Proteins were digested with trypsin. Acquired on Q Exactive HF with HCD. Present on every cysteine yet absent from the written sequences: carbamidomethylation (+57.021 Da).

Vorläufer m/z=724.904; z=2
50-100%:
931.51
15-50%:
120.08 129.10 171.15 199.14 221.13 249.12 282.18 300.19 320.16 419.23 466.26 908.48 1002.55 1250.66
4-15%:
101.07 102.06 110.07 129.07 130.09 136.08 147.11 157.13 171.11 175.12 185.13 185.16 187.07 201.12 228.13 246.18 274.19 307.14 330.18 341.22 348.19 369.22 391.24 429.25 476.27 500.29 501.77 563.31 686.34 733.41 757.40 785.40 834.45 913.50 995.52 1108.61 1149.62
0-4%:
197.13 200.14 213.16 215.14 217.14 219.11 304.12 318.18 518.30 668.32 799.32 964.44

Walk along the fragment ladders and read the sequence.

Precursor m/z = 724.904, charge = 2+, neutral mass = 1447.793 Da.

The y ladder begins at 19.018 (water plus a proton) and is read from the C-terminus:
y1 147.11: +128.09 = K
y2 246.18: +99.07 = V
y4 476.27: +230.09 = possibly E + T, or M + V
y5 563.31: +87.04 = S
y7 733.41: +170.10 = possibly A + V, or G + L/I
y8 834.45: +101.04 = T
y9 931.51: +97.06 = P
y10 1002.55: +71.04 = A
y11 1149.62: +147.07 = F
y12 1250.66: +101.04 = T
Beyond the last y ion, up to the whole peptide (MH+): 198.14 = a mass that would fit V + V

The b series goes from the N-terminus, and its starting value is a proton (1.007):
b2 199.14: +198.13 = a mass that would fit V + V
b3 300.19: +101.05 = T
b5 518.30: +218.11 = possibly A + F

Reading, N- to C-terminus: (198.13 Da)TFAPT(170.10 Da)S(230.09 Da)VK (unresolved stretches are given as masses).

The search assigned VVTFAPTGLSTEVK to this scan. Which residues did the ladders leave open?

VV accounts for the 198.13 gap (calc. 198.137).
GL accounts for the 170.10 gap (calc. 170.106).
TE accounts for the 230.09 gap (calc. 230.090).
Calculated mass 1447.792 Da; observed 1447.793 Da.

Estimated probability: 99%
Peak labels:
E immonium 102.06
F immonium 120.08
y1-H2O 129.10
y1-NH3 130.09
y1 147.11
internal GL 171.11
a2 171.15
b2 199.14
internal VT 201.12
internal FA 219.11
internal TF-CO 221.13
y2 246.18
internal TF 249.12
b3-H2O 282.18
b3 300.19
internal TFA 320.16
internal VTF-H2O 330.18
internal VTF 348.19
internal PTGL 369.22
b4-H2O 429.25
y9(2+) 466.26
y4 476.27
b5-H2O 500.29
y10(2+) 501.77
b5 518.30
y5 563.31
y7 733.41
y8 834.45
y9-H2O 913.50
y9 931.51
y10 1002.55
y11 1149.62
y12 1250.66